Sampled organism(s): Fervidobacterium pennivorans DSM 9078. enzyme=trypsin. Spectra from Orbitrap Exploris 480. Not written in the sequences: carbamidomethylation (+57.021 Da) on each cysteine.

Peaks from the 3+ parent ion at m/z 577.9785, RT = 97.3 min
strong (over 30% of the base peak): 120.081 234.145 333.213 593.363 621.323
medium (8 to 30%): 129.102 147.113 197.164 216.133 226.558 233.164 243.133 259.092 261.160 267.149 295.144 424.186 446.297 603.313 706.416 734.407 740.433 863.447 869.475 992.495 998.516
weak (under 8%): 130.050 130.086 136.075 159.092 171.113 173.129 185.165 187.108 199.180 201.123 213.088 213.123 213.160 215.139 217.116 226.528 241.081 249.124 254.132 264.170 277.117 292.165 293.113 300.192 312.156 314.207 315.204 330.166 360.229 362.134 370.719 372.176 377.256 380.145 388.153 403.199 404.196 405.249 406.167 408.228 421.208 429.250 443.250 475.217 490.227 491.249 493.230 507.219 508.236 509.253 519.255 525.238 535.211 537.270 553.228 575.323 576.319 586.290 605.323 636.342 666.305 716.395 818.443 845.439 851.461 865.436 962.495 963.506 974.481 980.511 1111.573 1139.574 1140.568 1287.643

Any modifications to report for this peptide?
No reportable modification.

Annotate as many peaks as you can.
y1 147.11, y2 234.15, y3 333.21, y4 446.30, y5 593.36, y6 740.43, y6++ 370.72, y7 869.48, y8 998.52, b2 292.17, b3 421.21, b4 508.24, b5 621.32, b6 734.41, b7 863.45, b8 992.50, y1-H2O 129.10, y1-NH3 130.09, y2-H2O 216.13, y2-NH3 217.12, y3-H2O 315.20, y4-NH3++ 215.14, y7-H2O 851.46, y8-H2O 980.51, y8-NH3++ 491.25, b3-H2O 403.20, b4-H2O 490.23, b5-H2O 603.31, b6-H2O 716.40, b7-H2O 845.44, b8-H2O 974.48, a2 264.17, a6 706.42, internal-SL-CO 173.13, internal-IV-CO 185.17, internal-VS 187.11, internal-SL 201.12, internal-IV 213.16, internal-FI-CO 233.16, internal-EE-H2O 241.08, internal-LE 243.13, internal-EF-CO 249.12, internal-EE 259.09, internal-FI 261.16, internal-FF-CO 267.15, internal-EF 277.12, internal-YE 293.11, internal-FF 295.14, internal-IVS 300.19, internal-ESL-H2O 312.16, internal-SLL 314.21, internal-ESL 330.17, internal-FIV 360.23, internal-YES-H2O 362.13, internal-LEE 372.18, internal-YES 380.15, internal-FFI 408.23, internal-EFF 424.19, internal-ESLL 443.25, internal-YESL 493.23, internal-EFFI 537.27, internal-EEFF 553.23, imm(F) 120.08, imm(Y) 136.08

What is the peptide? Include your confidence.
{"KYESLLEEFFIVSK": "99%"}

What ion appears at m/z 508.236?
m/z 508.236 represents b4, namely the first 4 residues (KYES), charge 1+.

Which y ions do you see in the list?
y1, y2, y3, y4, y5, y6, y7 and y8.